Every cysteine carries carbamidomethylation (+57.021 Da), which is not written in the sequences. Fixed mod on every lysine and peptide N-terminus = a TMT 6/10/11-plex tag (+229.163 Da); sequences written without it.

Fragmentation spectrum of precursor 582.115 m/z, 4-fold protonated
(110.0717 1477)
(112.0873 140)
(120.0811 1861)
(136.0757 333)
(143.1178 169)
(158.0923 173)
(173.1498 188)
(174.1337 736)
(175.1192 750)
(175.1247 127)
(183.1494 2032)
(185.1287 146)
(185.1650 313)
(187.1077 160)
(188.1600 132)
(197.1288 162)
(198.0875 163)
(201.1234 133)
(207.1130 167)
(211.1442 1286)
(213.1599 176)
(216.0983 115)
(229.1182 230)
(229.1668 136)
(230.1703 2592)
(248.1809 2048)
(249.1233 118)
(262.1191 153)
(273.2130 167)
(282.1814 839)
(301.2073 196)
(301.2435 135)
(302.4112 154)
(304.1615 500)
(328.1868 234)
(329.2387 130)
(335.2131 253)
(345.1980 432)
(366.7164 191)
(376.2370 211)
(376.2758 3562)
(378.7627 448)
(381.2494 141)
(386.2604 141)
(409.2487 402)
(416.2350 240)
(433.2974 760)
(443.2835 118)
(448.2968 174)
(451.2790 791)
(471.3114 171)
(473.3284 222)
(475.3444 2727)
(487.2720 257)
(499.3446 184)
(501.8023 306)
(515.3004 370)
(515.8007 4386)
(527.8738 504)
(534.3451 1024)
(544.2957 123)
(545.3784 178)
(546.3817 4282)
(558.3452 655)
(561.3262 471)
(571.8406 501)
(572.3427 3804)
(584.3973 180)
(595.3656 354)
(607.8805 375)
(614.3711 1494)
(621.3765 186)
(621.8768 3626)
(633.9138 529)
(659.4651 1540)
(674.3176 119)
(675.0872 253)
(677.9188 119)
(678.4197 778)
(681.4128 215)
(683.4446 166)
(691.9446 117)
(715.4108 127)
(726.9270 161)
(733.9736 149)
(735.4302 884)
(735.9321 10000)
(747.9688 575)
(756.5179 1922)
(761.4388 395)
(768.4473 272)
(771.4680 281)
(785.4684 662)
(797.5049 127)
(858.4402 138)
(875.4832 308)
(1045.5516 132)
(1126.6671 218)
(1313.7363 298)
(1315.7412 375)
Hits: {"DAAGKEIVIDVPLAVK": "confident"}
Mods: only the fixed ones
Bond coverage: 15 of 15
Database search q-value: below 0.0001
Protein's organism: Synechococcus sp.
Residues the ladder does not order: none
Matched peaks: 376.2758 [y1], 475.3444 [y2], 546.3817 [y3], 659.4651 [y4], 756.5179 [y5], 378.7627 [y5++], 345.1980 [b1], 416.2350 [b2], 487.2720 [b3], 544.2957 [b4], 451.2790 [b5++], 515.8007 [b6++], 572.3427 [b7++], 621.8768 [b8++], 678.4197 [b9++], 735.9321 [b10++], 785.4684 [b11++], 726.9270 [b10-H2O++], 183.1494 [internal PL-CO], 185.1287 [internal LA], 185.1650 [internal IV-CO], 197.1288 [internal VP], 201.1234 [internal ID-CO], 211.1442 [internal PL], 213.1599 [internal IV], 229.1182 [internal ID], 282.1814 [internal PLA], 328.1868 [internal VID], 381.2494 [internal VPLA], 230.1703 [intact tag]
Another precursor seems to contribute: VGLDFNTSFTGK, 3+, precursor 582.00. Ions: 386.2604 [b2], 433.2974 [y2], 499.3446 [b3], 534.3451 [y3], 614.3711 [b4], 681.4128 [y4], 761.4388 [b5], 768.4473 [y5], 875.4832 [b6]

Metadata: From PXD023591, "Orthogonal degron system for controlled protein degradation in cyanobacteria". Species: Synechococcus elongatus PCC 7942 = FACHB-805. Enzyme used for proteolysis: trypsin.